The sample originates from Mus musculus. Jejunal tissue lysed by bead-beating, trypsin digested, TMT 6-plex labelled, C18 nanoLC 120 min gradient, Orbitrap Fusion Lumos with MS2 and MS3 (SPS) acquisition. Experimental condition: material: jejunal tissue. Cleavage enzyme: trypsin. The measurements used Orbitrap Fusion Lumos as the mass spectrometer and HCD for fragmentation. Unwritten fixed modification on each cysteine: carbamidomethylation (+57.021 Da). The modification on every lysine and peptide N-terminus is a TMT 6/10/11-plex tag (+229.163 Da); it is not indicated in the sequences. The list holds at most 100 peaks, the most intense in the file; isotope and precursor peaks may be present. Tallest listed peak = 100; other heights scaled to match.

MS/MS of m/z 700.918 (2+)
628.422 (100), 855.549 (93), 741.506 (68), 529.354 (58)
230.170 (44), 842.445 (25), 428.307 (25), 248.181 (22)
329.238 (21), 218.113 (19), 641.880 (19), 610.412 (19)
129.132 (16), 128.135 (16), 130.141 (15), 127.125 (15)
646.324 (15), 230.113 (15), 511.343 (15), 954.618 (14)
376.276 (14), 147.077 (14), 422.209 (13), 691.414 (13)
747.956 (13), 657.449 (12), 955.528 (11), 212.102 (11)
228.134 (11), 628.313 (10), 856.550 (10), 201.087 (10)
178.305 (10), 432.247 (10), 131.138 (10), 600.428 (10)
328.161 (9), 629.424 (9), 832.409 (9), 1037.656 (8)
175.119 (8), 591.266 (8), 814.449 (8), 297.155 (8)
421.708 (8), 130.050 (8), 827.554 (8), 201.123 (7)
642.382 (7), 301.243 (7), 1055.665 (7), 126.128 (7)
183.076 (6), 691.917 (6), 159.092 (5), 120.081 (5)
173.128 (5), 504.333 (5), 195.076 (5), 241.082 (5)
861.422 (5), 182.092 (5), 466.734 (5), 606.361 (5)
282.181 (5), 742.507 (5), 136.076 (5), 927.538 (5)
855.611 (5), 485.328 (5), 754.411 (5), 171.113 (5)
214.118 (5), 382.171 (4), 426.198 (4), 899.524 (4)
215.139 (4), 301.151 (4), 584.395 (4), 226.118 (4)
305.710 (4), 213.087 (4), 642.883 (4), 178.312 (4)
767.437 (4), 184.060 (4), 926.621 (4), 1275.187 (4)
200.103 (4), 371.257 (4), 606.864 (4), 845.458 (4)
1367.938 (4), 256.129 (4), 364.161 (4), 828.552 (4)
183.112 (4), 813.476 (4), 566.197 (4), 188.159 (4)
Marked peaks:
m/z 147.08: y1 +Q
m/z 218.11: y2 +A
m/z 329.24: b1 +V
m/z 428.31: b2 +V
m/z 529.35: b3 +T
m/z 628.42: b4 +V
m/z 741.51: b5 +L
m/z 855.55: b6 +N
m/z 954.62: b7 +V
m/z 1055.67: b8 +T
m/z 200.10: y2-H2O
m/z 201.09: y2-NH3
m/z 328.16: y3-H2O
m/z 955.53: y9-H2O
m/z 511.34: b3-H2O
m/z 610.41: b4-H2O
m/z 1037.66: b8-H2O
m/z 301.24: a1
m/z 600.43: a4
m/z 827.55: a6
m/z 926.62: a7
m/z 173.13: int VT-CO
m/z 183.11: int VT-H2O
m/z 201.12: int VT
m/z 212.10: int TQ-H2O
m/z 214.12: int NV
m/z 228.13: int LN
m/z 230.11: int TQ
m/z 301.15: int TQA
m/z 230.17: cleaved tag
m/z 126.13: reporter
m/z 127.13: reporter
m/z 128.14: reporter
m/z 129.13: reporter
m/z 130.14: reporter
m/z 131.14: reporter
m/z 629.42: b4 13C
m/z 742.51: b5 13C
m/z 828.55: a6 13C
m/z 856.55: b6 13C
Candidates, best first:
1) VVTVLNVTQAQ - secure
PTMs: only the fixed ones | Chemical formula: C59[13C]4H110N15[15N]O19 | Theoretical neutral mass: 1399.8238 Da | Matched intensity: 64% | Bond coverage: 10 of 10 | Taxon: Mus musculus | Measured neutral mass: 1399.821 Da | Termini: one end was not made by the enzyme